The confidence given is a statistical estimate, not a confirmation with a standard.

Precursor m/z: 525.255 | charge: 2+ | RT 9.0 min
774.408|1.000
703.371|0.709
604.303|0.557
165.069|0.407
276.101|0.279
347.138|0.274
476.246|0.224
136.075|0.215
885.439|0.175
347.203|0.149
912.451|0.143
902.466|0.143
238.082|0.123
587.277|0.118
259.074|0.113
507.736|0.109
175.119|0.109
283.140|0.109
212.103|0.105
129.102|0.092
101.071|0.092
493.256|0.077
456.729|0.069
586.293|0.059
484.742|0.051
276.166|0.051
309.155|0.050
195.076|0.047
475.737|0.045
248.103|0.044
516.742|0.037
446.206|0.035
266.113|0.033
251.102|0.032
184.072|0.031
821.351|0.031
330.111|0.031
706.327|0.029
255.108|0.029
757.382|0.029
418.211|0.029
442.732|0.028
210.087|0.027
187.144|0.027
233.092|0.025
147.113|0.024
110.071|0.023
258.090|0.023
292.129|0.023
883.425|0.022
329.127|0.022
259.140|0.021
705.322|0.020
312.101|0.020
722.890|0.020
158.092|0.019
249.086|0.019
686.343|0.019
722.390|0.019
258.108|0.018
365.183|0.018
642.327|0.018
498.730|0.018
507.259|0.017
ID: M[Oxidation]QAVQEATR (prob. 0.99)
Modified residues: oxidation on M1 | Molecular formula: C41H72N14O16S | Calculated monoisotopic mass: 1048.4971 Da | Cleavages seen: 8 of 8 | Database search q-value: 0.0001 | Protein: Plectin (PLEC, Q15149) | Residues: 2453-2461 | Species: Homo sapiens | Measured neutral mass: 1048.495 Da | Stretches of unproven order: none
Assigned peaks:
175.119 → y1
276.166 → y2
347.203 → y3
476.246 → y4
604.303 → y5
703.371 → y6
774.408 → y7
902.466 → y8
276.101 → b2
347.138 → b3
446.206 → b4
158.092 → y1-NH3
259.140 → y2-NH3
586.293 → y5-H2O
587.277 → y5-NH3
686.343 → y6-NH3
757.382 → y7-NH3
885.439 → y8-NH3
442.732 → y8-H2O++
212.103 → b2-CH4SO
258.090 → b2-H2O
259.074 → b2-NH3
283.140 → b3-CH4SO
329.127 → b3-H2O
330.111 → b3-NH3
248.103 → a2
418.211 → a4
493.256 → prec-CH4SO++
516.742 → prec-NH3++
258.108 → internal QE
101.071 → imm. Q

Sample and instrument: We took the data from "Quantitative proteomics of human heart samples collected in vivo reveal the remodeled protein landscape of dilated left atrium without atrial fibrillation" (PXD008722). Organism: Homo sapiens. The protein sample was treated with trypsin for digestion. Instrument used: Q Exactive. Fragmentation used: HCD.